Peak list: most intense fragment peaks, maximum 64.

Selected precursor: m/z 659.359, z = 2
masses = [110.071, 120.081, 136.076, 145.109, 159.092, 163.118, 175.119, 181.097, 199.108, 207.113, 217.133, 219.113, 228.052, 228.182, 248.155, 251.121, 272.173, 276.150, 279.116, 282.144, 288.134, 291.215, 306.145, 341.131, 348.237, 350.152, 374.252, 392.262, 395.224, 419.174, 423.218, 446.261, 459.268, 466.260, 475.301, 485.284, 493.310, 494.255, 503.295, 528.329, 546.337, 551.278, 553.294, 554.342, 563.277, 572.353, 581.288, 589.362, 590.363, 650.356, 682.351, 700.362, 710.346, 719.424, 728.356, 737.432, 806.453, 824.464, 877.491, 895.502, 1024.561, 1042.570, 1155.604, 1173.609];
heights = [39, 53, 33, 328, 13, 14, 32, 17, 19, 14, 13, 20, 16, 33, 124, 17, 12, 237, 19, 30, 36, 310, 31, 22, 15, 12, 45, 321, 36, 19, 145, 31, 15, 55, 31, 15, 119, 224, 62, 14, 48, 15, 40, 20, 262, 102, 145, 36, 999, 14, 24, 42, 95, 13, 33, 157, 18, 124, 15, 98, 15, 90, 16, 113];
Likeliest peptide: [+144.1021]-MFASFPTTK[+144.1021]
Match confidence: 99%
Modified residues: an iTRAQ 4-plex tag on the N-terminus and an iTRAQ 4-plex tag on K9 | Molecular formula: C56[13C]6H96N12[15N]2O15S | Calculated mass: 1316.7042 Da | Cleavages seen: 8 of 8 | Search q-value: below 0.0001 | Neutral mass: 1316.703 Da | Residues the ladder does not order: none
Peak labels:
- imm F, 120.081
- cleaved tag, 145.109
- internal-PT-H2O, 181.097
- internal-PT, 199.108
- internal-FA, 219.113
- a1, 248.155
- b1, 276.150
- internal-FAS-H2O, 288.134
- y1, 291.215
- internal-FAS, 306.145
- y2-H2O, 374.252
- y2, 392.262
- a2, 395.224
- b2, 423.218
- a3, 466.260
- y3-H2O, 475.301
- y3, 493.310
- b3, 494.255
- a4, 553.294
- b4-H2O, 563.277
- y4-H2O, 572.353
- b4, 581.288
- y4, 590.363
- precursor-H2O++, 650.356
- a5, 700.362
- b5-H2O, 710.346
- y5-H2O, 719.424
- b5, 728.356
- y5, 737.432
- y6-H2O, 806.453
- y6, 824.464
- y7-H2O, 877.491
- y7, 895.502
- y8-H2O, 1024.561
- y8, 1042.570

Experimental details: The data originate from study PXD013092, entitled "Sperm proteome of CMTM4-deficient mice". Sample from Mus musculus. Recorded for this sample: material: sperm; itraq mix: Cmtm4 knockout and wild type. The digesting enzyme was trypsin. Spectra from Q Exactive.